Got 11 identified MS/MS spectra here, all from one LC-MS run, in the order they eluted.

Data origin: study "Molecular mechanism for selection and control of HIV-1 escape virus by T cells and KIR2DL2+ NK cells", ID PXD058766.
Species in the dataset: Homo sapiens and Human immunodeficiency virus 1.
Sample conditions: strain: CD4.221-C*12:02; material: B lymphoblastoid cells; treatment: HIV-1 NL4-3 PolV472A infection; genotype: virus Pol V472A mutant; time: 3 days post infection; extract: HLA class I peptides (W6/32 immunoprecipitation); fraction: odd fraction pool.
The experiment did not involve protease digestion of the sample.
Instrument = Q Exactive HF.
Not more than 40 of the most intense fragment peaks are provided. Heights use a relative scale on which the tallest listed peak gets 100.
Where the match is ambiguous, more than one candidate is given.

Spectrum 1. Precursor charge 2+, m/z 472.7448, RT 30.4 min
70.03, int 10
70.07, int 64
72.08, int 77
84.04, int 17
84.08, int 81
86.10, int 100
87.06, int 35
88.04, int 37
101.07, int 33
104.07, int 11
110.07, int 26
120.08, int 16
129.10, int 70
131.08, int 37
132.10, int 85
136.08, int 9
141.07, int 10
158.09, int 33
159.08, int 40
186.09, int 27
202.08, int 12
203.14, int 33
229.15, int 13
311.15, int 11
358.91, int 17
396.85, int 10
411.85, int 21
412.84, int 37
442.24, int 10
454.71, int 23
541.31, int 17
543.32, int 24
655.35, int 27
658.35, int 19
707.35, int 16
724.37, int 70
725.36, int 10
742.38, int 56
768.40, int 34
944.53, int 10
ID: SAQDGTRPL
Assignment confidence: 99%
Calculated monoisotopic mass: 943.4723 Da; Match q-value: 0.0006; Protein's organism: Homo sapiens
Peak assignments: {"86.10": "imm(L/I)", "132.10": "y1", "70.07": "imm(P)", "159.08": "b2", "131.08": "a2", "88.04": "imm(D)", "768.40": "y7-H2O", "101.07": "imm(Q)", "543.32": "y5", "658.35": "y6", "84.04": "imm(Q-NH3)", "229.15": "y2", "141.07": "b2-H2O"}
Probably mixed in: NAKQVNSAL [z=2] - b2 186.09, y2 203.14, b4 442.24, b5 541.31, b6 655.35, b7 742.38

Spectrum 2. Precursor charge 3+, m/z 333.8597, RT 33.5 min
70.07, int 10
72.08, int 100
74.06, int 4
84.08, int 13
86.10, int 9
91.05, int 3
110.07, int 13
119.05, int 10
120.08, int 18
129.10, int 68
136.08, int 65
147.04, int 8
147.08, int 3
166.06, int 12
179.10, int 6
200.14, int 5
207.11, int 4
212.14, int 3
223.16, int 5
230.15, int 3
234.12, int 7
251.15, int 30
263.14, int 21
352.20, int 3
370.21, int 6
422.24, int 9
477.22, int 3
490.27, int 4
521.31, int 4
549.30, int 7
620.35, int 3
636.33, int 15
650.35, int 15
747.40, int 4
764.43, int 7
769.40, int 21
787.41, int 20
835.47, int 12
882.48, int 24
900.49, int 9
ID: VIHTGTKPF
Assignment confidence: 99%
Calculated monoisotopic mass: 998.5549 Da; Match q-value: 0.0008; Protein's organism: Homo sapiens
Peak assignments: {"72.08": "imm(V)", "251.15": "IH internal", "882.48": "y8-H2O", "769.40": "y7-H2O", "263.14": "y2", "787.41": "y7", "120.08": "imm(F)", "650.35": "y6", "84.08": "imm(K-NH3)", "110.07": "imm(H)", "70.07": "imm(P)", "900.49": "y8", "86.10": "imm(L/I)", "549.30": "y5", "223.16": "IH-CO internal", "74.06": "imm(T)", "230.15": "TK internal", "352.20": "IHT internal", "212.14": "TK-H2O internal"}
Probably mixed in: YAKDVKFGA [z=3] - y2 147.08, y4 422.24, y5 521.31, y6 636.33, y7 764.43, y8 835.47

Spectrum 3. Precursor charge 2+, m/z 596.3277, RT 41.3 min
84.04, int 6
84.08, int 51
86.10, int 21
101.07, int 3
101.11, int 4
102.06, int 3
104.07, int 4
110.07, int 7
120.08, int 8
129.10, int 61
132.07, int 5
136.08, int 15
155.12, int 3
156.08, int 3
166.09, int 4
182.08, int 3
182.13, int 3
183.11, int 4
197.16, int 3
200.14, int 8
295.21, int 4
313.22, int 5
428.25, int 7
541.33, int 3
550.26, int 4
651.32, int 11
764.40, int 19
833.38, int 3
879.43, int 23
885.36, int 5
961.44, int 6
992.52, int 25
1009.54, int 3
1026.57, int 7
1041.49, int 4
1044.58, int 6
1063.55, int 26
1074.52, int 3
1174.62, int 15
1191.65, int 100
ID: KAIDLSRNQF
Assignment confidence: 99%
Calculated monoisotopic mass: 1190.6408 Da; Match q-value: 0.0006; Protein's organism: Homo sapiens
Peak assignments: {"1191.65": "p", "84.08": "imm(K-NH3)", "1063.55": "y9", "992.52": "y8", "879.43": "y7", "86.10": "imm(L/I)", "764.40": "y6", "651.32": "y5", "200.14": "b2", "120.08": "imm(F)", "1026.57": "b9", "428.25": "b4", "84.04": "imm(Q-NH3)", "313.22": "b3", "183.11": "b2-NH3", "295.21": "b3-H2O", "101.11": "a1", "166.09": "y1", "101.07": "imm(Q)", "182.13": "b2-H2O", "1009.54": "b9-NH3", "541.33": "b5"}

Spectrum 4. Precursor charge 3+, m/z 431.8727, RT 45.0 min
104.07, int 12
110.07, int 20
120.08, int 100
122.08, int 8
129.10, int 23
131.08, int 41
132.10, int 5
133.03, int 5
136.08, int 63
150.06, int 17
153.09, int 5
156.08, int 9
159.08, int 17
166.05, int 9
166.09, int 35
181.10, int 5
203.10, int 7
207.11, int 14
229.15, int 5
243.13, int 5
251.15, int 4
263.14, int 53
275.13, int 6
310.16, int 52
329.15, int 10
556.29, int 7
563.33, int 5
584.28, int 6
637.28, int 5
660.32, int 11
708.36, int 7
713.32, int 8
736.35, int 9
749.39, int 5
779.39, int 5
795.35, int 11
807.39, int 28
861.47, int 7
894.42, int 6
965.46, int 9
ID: SAFGASHHVAYF
Assignment confidence: 90%
Calculated monoisotopic mass: 1292.5938 Da; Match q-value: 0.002; Protein's organism: Homo sapiens
Peak assignments: {"120.08": "imm(F)", "136.08": "imm(Y)", "131.08": "a2", "166.09": "y1", "110.07": "imm(H)", "159.08": "b2", "795.35": "b8", "329.15": "y2", "965.46": "b10", "275.13": "HH internal", "894.42": "b9"}

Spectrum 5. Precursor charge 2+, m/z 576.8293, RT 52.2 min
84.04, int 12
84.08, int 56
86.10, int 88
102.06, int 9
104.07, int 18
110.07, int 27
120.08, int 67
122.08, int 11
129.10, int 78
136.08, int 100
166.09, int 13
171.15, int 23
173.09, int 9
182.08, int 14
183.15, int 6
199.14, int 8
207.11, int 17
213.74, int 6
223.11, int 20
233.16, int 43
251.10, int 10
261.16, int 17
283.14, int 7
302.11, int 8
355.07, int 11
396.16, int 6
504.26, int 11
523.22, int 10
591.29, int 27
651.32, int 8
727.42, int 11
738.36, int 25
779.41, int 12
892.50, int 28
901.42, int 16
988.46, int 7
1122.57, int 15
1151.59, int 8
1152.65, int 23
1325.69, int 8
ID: FIIKKPEMF
Assignment confidence: 99%
Calculated monoisotopic mass: 1151.6413 Da; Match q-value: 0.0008; Protein's organism: Homo sapiens
Peak assignments: {"86.10": "imm(L/I)", "120.08": "imm(F)", "84.08": "imm(K-NH3)", "233.16": "a2", "892.50": "y7", "1152.65": "p", "261.16": "b2", "166.09": "y1", "779.41": "y6", "84.04": "imm(E-H2O)", "523.22": "y4", "102.06": "imm(E)", "651.32": "y5"}
Probably mixed in: YSYFSPRTM [z=2] - b2 251.10, y4 504.26, y5 591.29, y6 738.36, b7 901.42, y8 988.46

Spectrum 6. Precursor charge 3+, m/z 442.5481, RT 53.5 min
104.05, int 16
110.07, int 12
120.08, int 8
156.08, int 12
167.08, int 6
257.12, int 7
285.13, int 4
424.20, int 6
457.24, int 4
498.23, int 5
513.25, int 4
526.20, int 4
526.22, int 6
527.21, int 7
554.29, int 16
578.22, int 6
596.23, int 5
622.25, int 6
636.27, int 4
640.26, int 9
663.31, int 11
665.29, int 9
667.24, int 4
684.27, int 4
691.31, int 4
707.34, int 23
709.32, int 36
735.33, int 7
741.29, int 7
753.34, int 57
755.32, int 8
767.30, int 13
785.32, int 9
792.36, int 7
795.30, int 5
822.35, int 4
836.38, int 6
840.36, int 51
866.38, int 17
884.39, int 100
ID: QMFHLDPSLTH
Assignment confidence: 90%
Calculated monoisotopic mass: 1324.6234 Da; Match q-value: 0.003; Protein's organism: Homo sapiens
Peak assignments: {"104.05": "imm(M)", "554.29": "y5", "156.08": "y1", "110.07": "imm(H)", "755.32": "b6-NH3", "120.08": "imm(F)", "257.12": "y2", "527.21": "b4-NH3", "526.22": "b4-H2O", "457.24": "y4"}

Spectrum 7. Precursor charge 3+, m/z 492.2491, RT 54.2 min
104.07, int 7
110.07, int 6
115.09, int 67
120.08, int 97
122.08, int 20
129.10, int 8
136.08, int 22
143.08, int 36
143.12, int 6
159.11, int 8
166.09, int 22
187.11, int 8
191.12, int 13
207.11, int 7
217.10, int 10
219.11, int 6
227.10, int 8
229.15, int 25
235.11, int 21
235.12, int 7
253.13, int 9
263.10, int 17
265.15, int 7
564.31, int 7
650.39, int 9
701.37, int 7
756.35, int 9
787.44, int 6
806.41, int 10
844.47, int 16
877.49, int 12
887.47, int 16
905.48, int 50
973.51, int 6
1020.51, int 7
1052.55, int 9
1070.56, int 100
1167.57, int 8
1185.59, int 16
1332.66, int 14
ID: AAFDPEGHGKISVF
Assignment confidence: 99%
Calculated monoisotopic mass: 1473.7252 Da; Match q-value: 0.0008; Protein's organism: Homo sapiens
Peak assignments: {"1070.56": "y10", "120.08": "imm(F)", "115.09": "a2", "143.08": "b2", "166.09": "y1", "235.11": "FD-CO internal", "263.10": "FD internal", "844.47": "y8", "1185.59": "y11", "1332.66": "y12", "191.12": "AF-CO internal", "1052.55": "y10-H2O", "650.39": "y6", "187.11": "SV internal", "159.11": "SV-CO internal", "227.10": "PE internal", "1167.57": "y11-H2O", "265.15": "y2", "973.51": "y9", "219.11": "AF internal", "787.44": "y7", "110.07": "imm(H)"}

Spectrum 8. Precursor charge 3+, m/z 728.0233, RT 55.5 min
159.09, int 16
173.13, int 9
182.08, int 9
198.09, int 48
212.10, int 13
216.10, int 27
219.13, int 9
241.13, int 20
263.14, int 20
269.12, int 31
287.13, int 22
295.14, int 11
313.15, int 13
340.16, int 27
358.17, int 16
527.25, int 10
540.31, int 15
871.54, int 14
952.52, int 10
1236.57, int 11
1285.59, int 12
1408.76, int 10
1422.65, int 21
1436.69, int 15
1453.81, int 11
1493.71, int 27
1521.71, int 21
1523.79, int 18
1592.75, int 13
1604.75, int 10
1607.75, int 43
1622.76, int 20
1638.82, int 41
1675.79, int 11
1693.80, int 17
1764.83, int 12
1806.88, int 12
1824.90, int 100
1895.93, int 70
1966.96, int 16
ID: AGSAAWDDSARAAGGQGLHVTAL
Assignment confidence: 90%
Calculated monoisotopic mass: 2181.0563 Da; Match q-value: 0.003; Protein's organism: Homo sapiens
Peak assignments: {"1824.90": "y18", "1895.93": "y19", "198.09": "b3-H2O", "1638.82": "y17", "269.12": "b4-H2O", "340.16": "b5-H2O", "216.10": "b3", "287.13": "b4", "1523.79": "y16", "358.17": "b5", "1966.96": "y20", "159.09": "imm(W)", "540.31": "y5", "1806.88": "y18-H2O", "952.52": "y10", "1408.76": "y15"}

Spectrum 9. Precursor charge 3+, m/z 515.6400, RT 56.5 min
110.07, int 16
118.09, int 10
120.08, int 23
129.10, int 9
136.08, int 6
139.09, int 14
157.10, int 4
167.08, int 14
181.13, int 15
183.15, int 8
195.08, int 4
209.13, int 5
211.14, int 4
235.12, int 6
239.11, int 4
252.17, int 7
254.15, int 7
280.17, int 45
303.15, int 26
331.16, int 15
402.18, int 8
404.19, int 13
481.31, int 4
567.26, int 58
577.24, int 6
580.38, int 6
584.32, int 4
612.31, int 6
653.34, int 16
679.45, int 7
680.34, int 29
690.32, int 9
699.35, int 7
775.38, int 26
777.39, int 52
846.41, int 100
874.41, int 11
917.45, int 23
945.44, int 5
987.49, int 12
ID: GPVKVVVGKTFDSIV
Assignment confidence: 90%
Calculated monoisotopic mass: 1543.8974 Da; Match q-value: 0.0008; Protein's organism: Homo sapiens
Peak assignments: {"120.08": "imm(F)", "118.09": "y1", "679.45": "b7", "254.15": "b3", "580.38": "b6", "481.31": "b5"}

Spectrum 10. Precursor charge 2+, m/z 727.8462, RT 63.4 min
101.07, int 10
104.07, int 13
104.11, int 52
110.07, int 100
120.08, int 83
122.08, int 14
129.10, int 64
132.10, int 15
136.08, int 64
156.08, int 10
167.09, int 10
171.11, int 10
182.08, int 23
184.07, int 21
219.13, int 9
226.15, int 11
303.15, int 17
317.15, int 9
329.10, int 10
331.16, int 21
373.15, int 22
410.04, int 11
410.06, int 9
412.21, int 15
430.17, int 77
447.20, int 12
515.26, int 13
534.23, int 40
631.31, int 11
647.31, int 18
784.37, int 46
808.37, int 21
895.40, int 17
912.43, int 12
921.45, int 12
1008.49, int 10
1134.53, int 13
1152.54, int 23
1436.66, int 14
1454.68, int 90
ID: (pyro)-QNFGLQHLSSGHF
Assignment confidence: 99%
Calculated monoisotopic mass: 1453.6739 Da; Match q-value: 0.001; Protein's organism: Homo sapiens
Peak assignments: {"110.07": "imm(H)", "1454.68": "p", "120.08": "imm(F)", "430.17": "b4", "784.37": "y7", "534.23": "y5", "1152.54": "b11", "373.15": "b3", "808.37": "b7", "647.31": "y6", "303.15": "y2", "895.40": "y8-NH3", "1134.53": "b11-H2O", "447.20": "y4", "912.43": "y8", "921.45": "b8", "101.07": "imm(Q)", "1008.49": "b9", "171.11": "GL internal"}

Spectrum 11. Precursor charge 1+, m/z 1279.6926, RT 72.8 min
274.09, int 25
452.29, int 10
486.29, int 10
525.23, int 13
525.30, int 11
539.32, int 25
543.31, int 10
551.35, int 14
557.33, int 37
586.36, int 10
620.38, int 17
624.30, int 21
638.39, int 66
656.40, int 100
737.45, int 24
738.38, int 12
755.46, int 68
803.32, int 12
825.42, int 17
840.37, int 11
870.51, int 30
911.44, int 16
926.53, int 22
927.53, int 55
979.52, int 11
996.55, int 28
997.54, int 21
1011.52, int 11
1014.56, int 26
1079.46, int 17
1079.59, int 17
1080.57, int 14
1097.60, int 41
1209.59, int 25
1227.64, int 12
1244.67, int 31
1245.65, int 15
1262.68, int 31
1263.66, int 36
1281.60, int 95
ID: VAVVSSLVNGSTF
Assignment confidence: 90%
Calculated monoisotopic mass: 1278.6820 Da; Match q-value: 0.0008; Protein's organism: Homo sapiens
Peak assignments: {"656.40": "b7", "755.46": "b8", "638.39": "b7-H2O", "737.45": "b8-H2O", "926.53": "b10", "624.30": "y6", "911.44": "y9", "525.23": "y5", "525.30": "b6-H2O", "543.31": "b6"}